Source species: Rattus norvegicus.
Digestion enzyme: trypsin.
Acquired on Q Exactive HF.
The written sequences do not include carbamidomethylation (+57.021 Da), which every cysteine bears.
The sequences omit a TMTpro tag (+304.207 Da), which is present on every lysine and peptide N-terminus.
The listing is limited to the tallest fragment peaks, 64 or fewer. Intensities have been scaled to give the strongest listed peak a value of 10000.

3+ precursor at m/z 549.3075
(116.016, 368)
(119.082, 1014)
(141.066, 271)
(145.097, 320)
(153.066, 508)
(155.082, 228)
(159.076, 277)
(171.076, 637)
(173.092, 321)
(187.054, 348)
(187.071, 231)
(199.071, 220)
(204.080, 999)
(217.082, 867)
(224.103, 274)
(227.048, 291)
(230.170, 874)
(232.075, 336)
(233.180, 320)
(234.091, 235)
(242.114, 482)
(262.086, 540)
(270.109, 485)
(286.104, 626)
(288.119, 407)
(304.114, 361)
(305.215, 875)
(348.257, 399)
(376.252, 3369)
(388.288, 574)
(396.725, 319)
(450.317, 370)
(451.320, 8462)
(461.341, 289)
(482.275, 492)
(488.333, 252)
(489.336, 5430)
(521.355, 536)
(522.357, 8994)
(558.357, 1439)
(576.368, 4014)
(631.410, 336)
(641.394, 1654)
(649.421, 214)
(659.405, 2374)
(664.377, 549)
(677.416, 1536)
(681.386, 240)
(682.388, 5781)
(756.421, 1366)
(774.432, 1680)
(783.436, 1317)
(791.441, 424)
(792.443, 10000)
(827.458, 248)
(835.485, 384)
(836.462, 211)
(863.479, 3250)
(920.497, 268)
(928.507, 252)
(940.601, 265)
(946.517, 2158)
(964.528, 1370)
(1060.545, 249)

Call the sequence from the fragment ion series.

The 3+ precursor at m/z 549.3075 corresponds to a neutral mass of 1644.901 Da.

Series: y; read from: C-terminus; start: water plus a proton (19.018):
y1 451.320: +432.302 = K(+304.21)
y2 522.357: +71.037 = A
y3 682.388: +160.031 = C(+57.02)
y4 783.436: +101.048 = T
Taking the last y ion from MH+ leaves 862.47 = an unread stretch

b ions read from the N-terminal end; the starting point is a proton (1.007):
b1 376.252: +375.245 = A with the terminal +304.21
b2 489.336: +113.084 = L/I
b3 576.368: +87.032 = S
b4 677.416: +101.048 = T
b5 792.443: +115.027 = D
b6 863.479: +71.036 = A
b7 964.528: +101.049 = T
Last b ion to MH+ minus water: 663.37 = an unread stretch

The match is the peptide ALSTDATCAK. Its calculated mass is 1644.900 Da. Caveat: nothing in these steps tells L from I.

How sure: 99%
Interpreted peaks:
145.097 internal-AT-CO
155.082 internal-AT-H2O
159.076 internal-DA-CO
173.092 internal-AT
187.071 internal-DA
199.071 internal-TD-H2O
204.080 internal-CA-CO
217.082 internal-TD
232.075 internal-CA
234.091 internal-TC-CO
262.086 internal-TC
270.109 internal-TDA-H2O
286.104 internal-STD-H2O
288.119 internal-TDA
304.114 internal-STD
305.215 whole tag
348.257 a1
376.252 b1
451.320 y1
461.341 a2
489.336 b2
522.357 y2
558.357 b3-H2O
576.368 b3
649.421 a4
659.405 b4-H2O
664.377 y3-H2O
677.416 b4
682.388 y3
774.432 b5-H2O
783.436 y4
792.443 b5
835.485 a6
836.462 y5-H2O
863.479 b6
946.517 b7-H2O
964.528 b7